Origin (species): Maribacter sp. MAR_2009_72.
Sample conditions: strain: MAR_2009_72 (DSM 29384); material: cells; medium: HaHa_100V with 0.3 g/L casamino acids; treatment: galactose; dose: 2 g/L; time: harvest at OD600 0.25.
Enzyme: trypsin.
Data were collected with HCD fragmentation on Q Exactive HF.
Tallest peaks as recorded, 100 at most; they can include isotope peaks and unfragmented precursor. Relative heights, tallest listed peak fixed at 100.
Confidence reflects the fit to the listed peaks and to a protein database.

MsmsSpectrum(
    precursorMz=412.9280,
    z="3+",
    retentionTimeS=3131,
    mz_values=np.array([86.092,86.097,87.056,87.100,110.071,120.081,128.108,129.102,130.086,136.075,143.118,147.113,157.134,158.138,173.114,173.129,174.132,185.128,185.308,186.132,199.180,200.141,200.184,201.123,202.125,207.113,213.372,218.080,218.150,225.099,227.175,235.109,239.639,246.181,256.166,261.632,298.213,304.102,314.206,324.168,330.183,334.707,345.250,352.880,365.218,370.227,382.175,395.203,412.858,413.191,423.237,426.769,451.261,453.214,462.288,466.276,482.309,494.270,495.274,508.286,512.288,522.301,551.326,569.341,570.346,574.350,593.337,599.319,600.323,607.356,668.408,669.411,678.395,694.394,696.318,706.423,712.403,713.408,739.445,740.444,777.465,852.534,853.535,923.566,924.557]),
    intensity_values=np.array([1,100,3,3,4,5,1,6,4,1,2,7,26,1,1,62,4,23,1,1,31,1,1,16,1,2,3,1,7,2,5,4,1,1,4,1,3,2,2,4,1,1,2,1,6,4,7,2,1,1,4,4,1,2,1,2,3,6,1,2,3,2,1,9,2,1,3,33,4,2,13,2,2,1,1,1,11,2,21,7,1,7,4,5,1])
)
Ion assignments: y1 +K (147.113) | y2 +V (246.181) | y3 +V (345.250) | y3^2 (173.129) | y4 +H (482.309) | y5 +S (569.341) | y6 +V (668.408) | y6^2 (334.707) | y7 +A (739.445) | y7^2 (370.227) | y8 +L (852.534) | y8^2 (426.769) | y9 +A (923.566) | y9^2 (462.288) | b2 +SL (201.123) | b3 +I (314.206) | y1-18 (129.102) | y1-17 (130.086) | y5-18 (551.326) | int IA-28 (157.134) | int IA (185.128) | int SH (225.099) | int ALA (256.166) | int LIA (298.213) | int VSH (324.168) | int AVSH (395.203) | int VSHV (423.237) | immonium L/I (86.097) | immonium H (110.071) | immonium L/I isotope (87.100) | int IA-28 isotope (158.138) | int IA isotope (186.132) | b2 isotope (202.125) | y5 isotope (570.346) | y6 isotope (669.411) | y7 isotope (740.444) | y8 isotope (853.535)
Best candidate: SLIALAVSHVVK - 0.99
Mods: none
Molecular formula: C57H101N15O15
Theoretical neutral mass: 1235.7602 Da
Backbone bonds with an ion: 10 of 11
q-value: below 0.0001
Measured neutral mass: 1235.762 Da
Residues the ladder does not order: S1-L2
Looks chimeric with: IISFFAK, charge 2, m/z 413.25; its peaks: y2 (218.150) | b2 (227.175) | y3 (365.218) | y4 (512.288) | y5 (599.319) | y6 (712.403)